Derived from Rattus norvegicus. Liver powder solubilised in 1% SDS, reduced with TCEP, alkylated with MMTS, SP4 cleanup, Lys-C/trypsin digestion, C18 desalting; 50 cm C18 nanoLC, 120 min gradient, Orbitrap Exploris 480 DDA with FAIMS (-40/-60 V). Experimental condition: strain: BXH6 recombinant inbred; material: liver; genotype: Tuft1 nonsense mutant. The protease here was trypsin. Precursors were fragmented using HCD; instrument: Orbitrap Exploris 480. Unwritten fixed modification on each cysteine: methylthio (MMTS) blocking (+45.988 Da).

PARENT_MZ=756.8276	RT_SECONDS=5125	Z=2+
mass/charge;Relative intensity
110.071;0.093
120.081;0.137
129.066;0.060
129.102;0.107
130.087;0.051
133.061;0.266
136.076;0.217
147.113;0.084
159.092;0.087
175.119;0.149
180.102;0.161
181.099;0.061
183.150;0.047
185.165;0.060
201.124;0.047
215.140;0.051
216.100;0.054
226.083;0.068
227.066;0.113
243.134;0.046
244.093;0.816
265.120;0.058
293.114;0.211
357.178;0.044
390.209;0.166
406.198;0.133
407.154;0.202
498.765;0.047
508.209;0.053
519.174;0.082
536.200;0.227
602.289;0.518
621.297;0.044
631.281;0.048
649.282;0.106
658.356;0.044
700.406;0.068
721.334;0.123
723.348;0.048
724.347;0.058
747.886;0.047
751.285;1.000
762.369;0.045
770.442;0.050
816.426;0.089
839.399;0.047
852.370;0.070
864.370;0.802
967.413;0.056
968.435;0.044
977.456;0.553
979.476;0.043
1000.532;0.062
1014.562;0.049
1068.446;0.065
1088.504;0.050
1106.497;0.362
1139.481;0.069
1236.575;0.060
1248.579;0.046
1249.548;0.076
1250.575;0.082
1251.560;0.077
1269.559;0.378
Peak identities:
175.119 → y1
390.209 → y3
602.289 → y5
751.285 → y6
864.370 → y7
977.456 → y8
1106.497 → y9
1269.559 → y10
244.093 → b2
407.154 → b3
536.200 → b4
649.282 → b5
762.369 → b6
1251.560 → y10-18
226.083 → b2-18
227.066 → b2-17
519.174 → b4-17
216.100 → a2
215.140 → int. EL-28
243.134 → int. EL
265.120 → int. YE-28
293.114 → int. YE
406.198 → int. YEL
136.076 → Y immonium
Sequence: DQYELLCPDNTR 99%
Modified residues: only the fixed ones
Formula: C62H97N17O23S2
Error: +1.4 ppm
Share of listed intensity explained: 69%
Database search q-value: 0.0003
Measured neutral mass: 1511.641 Da
Order taken from the database: D1-Q2, P8-D9, N10-T11